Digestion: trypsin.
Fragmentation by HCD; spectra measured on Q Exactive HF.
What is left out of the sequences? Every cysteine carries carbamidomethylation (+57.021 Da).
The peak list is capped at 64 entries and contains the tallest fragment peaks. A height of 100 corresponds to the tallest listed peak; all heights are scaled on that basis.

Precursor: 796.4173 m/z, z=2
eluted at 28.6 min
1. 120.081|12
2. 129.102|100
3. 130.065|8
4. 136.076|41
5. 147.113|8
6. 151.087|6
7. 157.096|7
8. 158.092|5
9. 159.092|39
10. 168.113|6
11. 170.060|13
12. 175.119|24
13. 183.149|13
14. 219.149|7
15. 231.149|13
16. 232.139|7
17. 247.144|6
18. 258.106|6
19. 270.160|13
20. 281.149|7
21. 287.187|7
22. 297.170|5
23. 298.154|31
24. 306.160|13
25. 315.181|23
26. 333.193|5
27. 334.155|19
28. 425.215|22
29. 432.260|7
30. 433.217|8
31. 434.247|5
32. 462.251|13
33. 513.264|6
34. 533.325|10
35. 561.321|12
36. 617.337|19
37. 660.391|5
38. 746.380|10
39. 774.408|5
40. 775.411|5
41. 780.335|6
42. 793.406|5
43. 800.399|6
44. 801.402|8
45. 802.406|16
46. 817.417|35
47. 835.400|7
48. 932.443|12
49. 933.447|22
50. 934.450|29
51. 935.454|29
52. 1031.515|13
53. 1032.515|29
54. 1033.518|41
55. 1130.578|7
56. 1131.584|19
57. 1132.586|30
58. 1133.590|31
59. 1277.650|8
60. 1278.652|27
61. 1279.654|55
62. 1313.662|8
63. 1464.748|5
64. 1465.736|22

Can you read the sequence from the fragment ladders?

The 2+ precursor at m/z 796.4173 corresponds to a neutral mass of 1590.820 Da.

Starting from water plus a proton (19.018), the y series reads from the C-terminus:
y1 175.119: +156.101 = R
y2 232.139: +57.020 = G
y4 432.260: +200.121 = a gap that could be L/I + S, or T + V
y6 617.337: +185.077 = a gap that could be A + N, or G + Q
y7 746.380: +129.043 = E
y8 817.417: +71.037 = A
y9 932.443: +115.026 = D
y10 1031.515: +99.072 = V
y11 1130.578: +99.063 = V
y12 1277.650: +147.072 = F
The whole peptide (MH+) lies 314.18 above the last y ion, matching a gap that could be K + W

Stepping through the b ions from the N-terminus, beginning from a proton (1.007):
b2 315.181: +314.174 = a gap that could be K + W
b3 462.251: +147.070 = F
b4 561.321: +99.070 = V
b5 660.391: +99.070 = V
b6 775.411: +115.020 = D
b 1032.515: +257.104 = a gap that could be A + W, or E + Q

b 1032.515 plus y 617.337 differs from the neutral mass plus two protons by 57.02 = G
b 1032.515 plus y 432.260 differs from the neutral mass plus two protons by 128.06 = Q

So far the sequence reads [314.174 Da]FVVDAEGQ[200.121 Da]GR, with masses in place of the unread parts.

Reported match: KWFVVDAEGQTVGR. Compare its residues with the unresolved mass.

KW weighs 314.174, for the gap of 314.174.
TV weighs 200.116, for the gap of 200.121.
The whole peptide comes to 1590.815 Da, against 1590.820 measured.

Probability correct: 99%
Labelled peaks:
120.081,imm(F)
158.092,y1-NH3
159.092,imm(W)
175.119,y1
232.139,y2
287.187,a2
297.170,b2-H2O
298.154,b2-NH3
315.181,b2
432.260,y4
462.251,b3
533.325,a4
561.321,b4
617.337,y6
660.391,b5
746.380,y7
775.411,b6
800.399,y8-NH3
817.417,y8
932.443,y9
1031.515,y10
1032.515,b9
1130.578,y11
1277.650,y12